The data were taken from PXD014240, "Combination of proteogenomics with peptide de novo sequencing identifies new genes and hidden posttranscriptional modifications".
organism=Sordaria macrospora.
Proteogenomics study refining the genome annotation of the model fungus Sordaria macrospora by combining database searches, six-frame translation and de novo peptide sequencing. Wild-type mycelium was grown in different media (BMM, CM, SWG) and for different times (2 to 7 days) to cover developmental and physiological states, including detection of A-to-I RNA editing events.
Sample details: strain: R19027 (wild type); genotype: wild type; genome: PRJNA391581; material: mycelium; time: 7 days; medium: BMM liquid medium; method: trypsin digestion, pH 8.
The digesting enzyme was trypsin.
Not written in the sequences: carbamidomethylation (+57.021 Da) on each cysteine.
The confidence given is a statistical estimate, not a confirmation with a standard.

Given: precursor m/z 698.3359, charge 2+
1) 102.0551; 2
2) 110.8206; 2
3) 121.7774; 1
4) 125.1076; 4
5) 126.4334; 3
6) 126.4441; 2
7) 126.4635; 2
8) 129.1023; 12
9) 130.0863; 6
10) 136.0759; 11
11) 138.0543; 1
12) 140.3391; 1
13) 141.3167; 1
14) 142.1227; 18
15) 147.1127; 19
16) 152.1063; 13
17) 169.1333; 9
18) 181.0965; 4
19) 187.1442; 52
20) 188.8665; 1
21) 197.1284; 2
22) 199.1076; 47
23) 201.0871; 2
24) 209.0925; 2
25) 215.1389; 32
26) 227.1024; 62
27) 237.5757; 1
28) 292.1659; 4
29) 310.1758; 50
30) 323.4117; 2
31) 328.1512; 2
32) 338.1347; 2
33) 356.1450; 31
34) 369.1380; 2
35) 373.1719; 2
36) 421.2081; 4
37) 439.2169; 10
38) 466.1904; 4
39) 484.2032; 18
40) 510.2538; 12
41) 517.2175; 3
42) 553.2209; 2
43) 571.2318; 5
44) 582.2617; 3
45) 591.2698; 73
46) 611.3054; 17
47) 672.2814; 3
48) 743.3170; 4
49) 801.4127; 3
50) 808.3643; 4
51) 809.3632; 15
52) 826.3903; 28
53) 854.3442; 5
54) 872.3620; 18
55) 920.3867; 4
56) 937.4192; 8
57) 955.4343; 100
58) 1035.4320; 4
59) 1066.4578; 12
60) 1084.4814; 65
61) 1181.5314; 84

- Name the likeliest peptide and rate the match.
  LTPEEQSTAEYK (confidence 0.99)

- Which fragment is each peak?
  - 147.1127: y_1
- 310.1758: y_2
- 439.2169: y_3
- 510.2538: y_4
- 611.3054: y_5
- 826.3903: y_7
- 955.4343: y_8
- 1084.4814: y_9
- 1181.5314: y_10
- 591.2698: y_10++
- 215.1389: b_2
- 129.1023: y_1-H2O
- 130.0863: y_1-NH3
- 292.1659: y_2-H2O
- 421.2081: y_3-H2O
- 809.3632: y_7-NH3
- 937.4192: y_8-H2O
- 1066.4578: y_9-H2O
- 582.2617: y_10-H2O++
- 197.1284: b_2-H2O
- 187.1442: a_2
- 181.0965: TP-H2O internal
- 199.1076: TP internal
- 201.0871: AE internal
- 209.0925: PE-H2O internal
- 227.1024: PE internal
- 328.1512: TPE internal
- 338.1347: PEE-H2O internal
- 356.1450: PEE internal
- 484.2032: PEEQ internal
- 571.2318: PEEQS internal
- 672.2814: PEEQST internal
- 102.0551: Imm-E
- 136.0759: Imm-Y

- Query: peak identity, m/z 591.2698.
  m/z 591.2698 is y_10++: the last 10 residues (PEEQSTAEYK), charge 2+.

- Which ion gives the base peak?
  m/z 955.4343 represents y_8, namely the last 8 residues (EQSTAEYK), charge 1+.

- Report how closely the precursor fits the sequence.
  The m/z calculates to 698.3355, so the error is +0.5 ppm.